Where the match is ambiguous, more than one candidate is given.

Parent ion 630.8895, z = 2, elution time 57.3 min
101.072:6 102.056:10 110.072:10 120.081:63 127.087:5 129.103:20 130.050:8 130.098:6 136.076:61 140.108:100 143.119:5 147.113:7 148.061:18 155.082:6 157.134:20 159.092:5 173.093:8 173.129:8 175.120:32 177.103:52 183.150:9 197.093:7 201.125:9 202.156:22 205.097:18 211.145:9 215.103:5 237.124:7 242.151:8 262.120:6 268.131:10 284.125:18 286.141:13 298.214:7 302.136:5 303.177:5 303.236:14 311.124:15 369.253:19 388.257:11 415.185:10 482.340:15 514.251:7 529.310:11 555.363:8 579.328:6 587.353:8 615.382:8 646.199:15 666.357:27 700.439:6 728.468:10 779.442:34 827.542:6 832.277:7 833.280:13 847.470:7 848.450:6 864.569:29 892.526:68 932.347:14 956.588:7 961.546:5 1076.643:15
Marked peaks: 175.12 is y1 | 303.18 is y2 | 579.33 is y4 | 666.36 is y5 | 779.44 is y6 | 892.53 is y7 | 1076.64 is y8 | 369.25 is b2 | 482.34 is b3 | 298.21 is b4(2+) | 157.13 is a1 | 101.07 is immonium Q | 136.08 is immonium Y
First choice: K(prop)K(prop)LLSYIQR
Certainty: 0.90
Could also be: none found
Mass error: +3.4 ppm | Species: Homo sapiens | Neutral mass: 1259.764 Da | Order not shown by the fragments: Y6-I7

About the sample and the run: The sample is from Homo sapiens. Conditions of this sample: strain: U2OS; material: cells (histone gel bands from total extract). Protease for the digest: trypsin. Instrument and fragmentation method: Q Exactive HF, HCD.